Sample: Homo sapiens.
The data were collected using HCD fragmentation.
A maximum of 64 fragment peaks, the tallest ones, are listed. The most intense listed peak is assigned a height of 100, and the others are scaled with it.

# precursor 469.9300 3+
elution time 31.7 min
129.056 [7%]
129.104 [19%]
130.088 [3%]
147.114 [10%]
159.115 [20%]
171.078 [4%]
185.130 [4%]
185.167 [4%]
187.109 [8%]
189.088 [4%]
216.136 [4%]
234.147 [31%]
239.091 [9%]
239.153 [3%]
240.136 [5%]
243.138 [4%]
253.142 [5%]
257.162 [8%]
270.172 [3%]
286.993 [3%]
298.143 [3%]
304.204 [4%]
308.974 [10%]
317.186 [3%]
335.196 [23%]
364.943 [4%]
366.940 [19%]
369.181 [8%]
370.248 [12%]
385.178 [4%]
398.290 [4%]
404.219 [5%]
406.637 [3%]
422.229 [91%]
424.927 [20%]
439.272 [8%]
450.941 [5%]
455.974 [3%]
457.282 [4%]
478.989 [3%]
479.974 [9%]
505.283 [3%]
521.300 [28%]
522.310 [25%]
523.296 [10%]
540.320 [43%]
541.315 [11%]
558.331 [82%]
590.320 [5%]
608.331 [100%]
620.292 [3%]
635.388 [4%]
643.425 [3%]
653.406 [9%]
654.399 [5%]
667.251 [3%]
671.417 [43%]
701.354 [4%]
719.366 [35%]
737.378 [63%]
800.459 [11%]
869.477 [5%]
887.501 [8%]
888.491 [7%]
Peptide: KQISTLESVSTSK [confident]
Modified residues: none; Calculated monoisotopic mass: 1406.7617 Da; Error: +4.6 ppm; Order not shown by the fragments: K1-Q2
Peak identities: 147.11 = y1, 234.15 = y2, 335.20 = y3, 422.23 = y4, 521.30 = y5, 608.33 = y6, 737.38 = y7, 257.16 = b2, 370.25 = b3, 457.28 = b4, 558.33 = b5, 671.42 = b6, 800.46 = b7, 887.50 = b8, 129.10 = y1-H2O, 130.09 = y1-NH3, 216.14 = y2-H2O, 317.19 = y3-H2O, 404.22 = y4-H2O, 590.32 = y6-H2O, 719.37 = y7-H2O, 239.15 = b2-H2O, 240.14 = b2-NH3, 439.27 = b4-H2O, 540.32 = b5-H2O, 653.41 = b6-H2O, 869.48 = b8-H2O, 643.43 = a6, 159.12 = SV-CO internal, 171.08 = ST-H2O internal, 187.11 = SV internal, 189.09 = ST internal, 243.14 = LE internal